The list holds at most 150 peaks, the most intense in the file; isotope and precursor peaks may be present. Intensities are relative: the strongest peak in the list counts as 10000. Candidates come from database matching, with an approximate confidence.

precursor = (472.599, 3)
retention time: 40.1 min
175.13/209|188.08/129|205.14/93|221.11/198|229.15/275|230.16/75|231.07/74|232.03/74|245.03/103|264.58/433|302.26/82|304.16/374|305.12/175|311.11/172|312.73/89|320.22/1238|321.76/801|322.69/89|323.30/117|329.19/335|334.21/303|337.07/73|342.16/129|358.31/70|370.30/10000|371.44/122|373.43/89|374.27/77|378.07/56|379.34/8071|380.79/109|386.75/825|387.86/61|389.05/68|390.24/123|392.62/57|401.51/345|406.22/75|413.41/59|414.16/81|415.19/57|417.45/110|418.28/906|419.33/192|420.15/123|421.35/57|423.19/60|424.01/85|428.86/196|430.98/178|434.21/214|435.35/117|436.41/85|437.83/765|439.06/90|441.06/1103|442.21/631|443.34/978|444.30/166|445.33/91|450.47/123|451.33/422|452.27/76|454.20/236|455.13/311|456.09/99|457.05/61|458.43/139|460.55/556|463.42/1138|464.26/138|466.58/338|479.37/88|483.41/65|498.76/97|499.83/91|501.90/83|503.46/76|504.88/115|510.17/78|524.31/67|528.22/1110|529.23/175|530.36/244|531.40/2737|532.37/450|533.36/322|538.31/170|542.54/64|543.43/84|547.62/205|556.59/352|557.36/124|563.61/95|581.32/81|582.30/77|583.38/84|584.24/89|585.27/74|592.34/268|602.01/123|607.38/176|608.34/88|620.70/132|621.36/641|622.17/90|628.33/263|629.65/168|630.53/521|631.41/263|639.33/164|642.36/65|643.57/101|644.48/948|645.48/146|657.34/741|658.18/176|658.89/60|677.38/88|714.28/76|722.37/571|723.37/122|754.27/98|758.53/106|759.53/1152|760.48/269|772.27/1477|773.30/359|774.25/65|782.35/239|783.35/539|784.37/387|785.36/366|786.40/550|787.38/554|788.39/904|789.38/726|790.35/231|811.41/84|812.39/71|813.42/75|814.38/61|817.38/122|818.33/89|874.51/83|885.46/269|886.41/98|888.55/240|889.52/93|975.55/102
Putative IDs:
1. (tmtpro)-LILDESHER (prob. 99%)
Chemical formula: C55[13C]7H103N15[15N]2O20
Theoretical neutral mass: 1414.7741 Da
Backbone bonds with an ion: 8 of 8
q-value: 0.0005
Protein: U6 snRNA-associated Sm-like protein LSm8 (LSM8, O95777)
Taxon: Homo sapiens
Neutral mass: 1414.775 Da
Termini: one end was not made by the enzyme
Annotation:
mz,ion
175.13,y1
264.58,y4^2+
304.16,y2
320.22,y5-18^2+
329.19,y5^2+
386.75,y6^2+
418.28,b1
419.33,b1 isotope
441.06,y3
443.34,y7^2+
528.22,y4
529.23,y4 isotope
531.40,b2
532.37,b2 isotope
621.36,b8^2+
644.48,b3
645.48,b3 isotope
657.34,y5
658.18,y5 isotope
759.53,b4
760.48,b4 isotope
772.27,y6
773.30,y6 isotope
885.46,y7
886.41,y7 isotope
888.55,b5
889.52,b5 isotope

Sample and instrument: Biological source: Homo sapiens. Experimental condition: material: retina (macular punch inferior to fovea); mixed in multiplex: post-mortem interval 12 h and 18 h, 7 donors; fraction: high pH fraction 21% acetonitrile. Enzyme: trypsin. MS2 spectra: CID, acquired on Orbitrap Eclipse. MS2 resolution: low (0.5 m/z tolerance).